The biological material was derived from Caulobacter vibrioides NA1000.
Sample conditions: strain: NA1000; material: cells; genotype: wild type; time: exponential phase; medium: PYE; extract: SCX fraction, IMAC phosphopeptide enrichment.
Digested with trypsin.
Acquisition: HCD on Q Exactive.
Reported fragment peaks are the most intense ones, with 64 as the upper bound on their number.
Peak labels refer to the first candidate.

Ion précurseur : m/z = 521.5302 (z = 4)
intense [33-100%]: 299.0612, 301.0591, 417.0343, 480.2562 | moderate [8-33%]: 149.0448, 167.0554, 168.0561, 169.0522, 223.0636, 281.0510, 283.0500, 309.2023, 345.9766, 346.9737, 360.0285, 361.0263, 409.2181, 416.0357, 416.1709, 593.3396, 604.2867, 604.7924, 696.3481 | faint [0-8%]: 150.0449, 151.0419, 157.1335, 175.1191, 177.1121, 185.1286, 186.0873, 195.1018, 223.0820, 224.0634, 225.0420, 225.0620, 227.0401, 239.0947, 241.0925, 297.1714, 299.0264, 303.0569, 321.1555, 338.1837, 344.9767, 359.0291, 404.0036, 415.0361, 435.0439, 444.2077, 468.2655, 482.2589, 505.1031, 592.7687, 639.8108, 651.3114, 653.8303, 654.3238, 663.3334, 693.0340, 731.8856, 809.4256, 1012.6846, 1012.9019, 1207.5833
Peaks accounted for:
* 480.2562 = y4
* 593.3396 = y5
* 409.2181 = y3
* 696.3481 = b13++
* 175.1191 = y1
* 185.1286 = b2
* 157.1335 = a2
* 338.1837 = y2
* 321.1555 = y2-NH3
* 809.4256 = b7
* 297.1714 = y5++
Suggested sequence: LAPDHKFPAGLEDVLAAYR
Certainty: 0.90
Also possible: none
Mods: none | Molecular formula: C96H147N25O27 | Calculated mass: 2082.0898 Da | Mass error: +0.9 ppm | Bond coverage: 8 of 18 | Source protein: Acetyl esterase (CCNA_00810, A0A0H3C6L6) | Protein positions: 183-201 | Species: Caulobacter vibrioides